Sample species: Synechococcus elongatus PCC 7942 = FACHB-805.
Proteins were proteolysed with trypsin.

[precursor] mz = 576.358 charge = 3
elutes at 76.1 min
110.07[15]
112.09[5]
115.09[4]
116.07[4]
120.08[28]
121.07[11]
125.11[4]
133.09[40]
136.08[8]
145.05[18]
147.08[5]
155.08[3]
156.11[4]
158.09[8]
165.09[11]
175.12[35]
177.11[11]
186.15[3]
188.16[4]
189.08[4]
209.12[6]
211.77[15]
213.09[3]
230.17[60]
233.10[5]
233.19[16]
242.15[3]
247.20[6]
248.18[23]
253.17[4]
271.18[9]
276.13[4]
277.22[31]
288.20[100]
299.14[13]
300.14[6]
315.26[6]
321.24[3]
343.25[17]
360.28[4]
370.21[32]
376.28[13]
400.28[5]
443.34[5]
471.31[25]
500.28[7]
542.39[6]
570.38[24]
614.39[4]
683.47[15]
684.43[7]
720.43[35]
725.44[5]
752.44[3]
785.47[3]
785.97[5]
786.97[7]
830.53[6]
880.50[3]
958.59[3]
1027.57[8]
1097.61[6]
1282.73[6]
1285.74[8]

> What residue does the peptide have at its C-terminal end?
Arginine (R).

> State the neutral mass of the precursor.
In daltons, 1726.052, from (m/z − 1.00728) × 3.

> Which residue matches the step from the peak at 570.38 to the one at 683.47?
Measured gap 113.09 versus residue mass 113.08: a match to leucine or isoleucine (L/I).

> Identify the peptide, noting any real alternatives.
(tmt)-LQVIFQLRPDLR - confident, 99%

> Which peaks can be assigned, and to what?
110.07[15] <unknown>
112.09[5] <imm(R-NH3)>
115.09[4] <unknown>
116.07[4] <unknown>
120.08[28] <imm(F)>
121.07[11] <unknown>
125.11[4] <unknown>
133.09[40] <unknown>
136.08[8] <unknown>
145.05[18] <unknown>
147.08[5] <unknown>
155.08[3] <unknown>
156.11[4] <unknown>
158.09[8] <y1-NH3>
165.09[11] <unknown>
175.12[35] <y1>
177.11[11] <unknown>
186.15[3] <unknown>
188.16[4] <unknown>
189.08[4] <unknown>
209.12[6] <unknown>
211.77[15] <unknown>
213.09[3] <internal PD>
230.17[60] <tag ion>
233.10[5] <unknown>
233.19[16] <unknown>
242.15[3] <internal QL>
247.20[6] <unknown>
248.18[23] <unknown>
253.17[4] <unknown>
271.18[9] <y2-NH3>
276.13[4] <internal FQ>
277.22[31] <unknown>
288.20[100] <y2>
299.14[13] <unknown>
300.14[6] <unknown>
315.26[6] <a1>
321.24[3] <unknown>
343.25[17] <b1>
360.28[4] <unknown>
370.21[32] <unknown>
376.28[13] <unknown>
400.28[5] <unknown>
443.34[5] <unknown>
471.31[25] <b2>
500.28[7] <y4>
542.39[6] <a3>
570.38[24] <b3>
614.39[4] <b8++>
683.47[15] <b4>
684.43[7] <unknown>
720.43[35] <b10++>
725.44[5] <unknown>
752.44[3] <y6-NH3>
785.47[3] <unknown>
785.97[5] <unknown>
786.97[7] <unknown>
830.53[6] <b5>
880.50[3] <y7-NH3>
958.59[3] <b6>
1027.57[8] <y8-NH3>
1097.61[6] <unknown>
1282.73[6] <unknown>
1285.74[8] <unknown>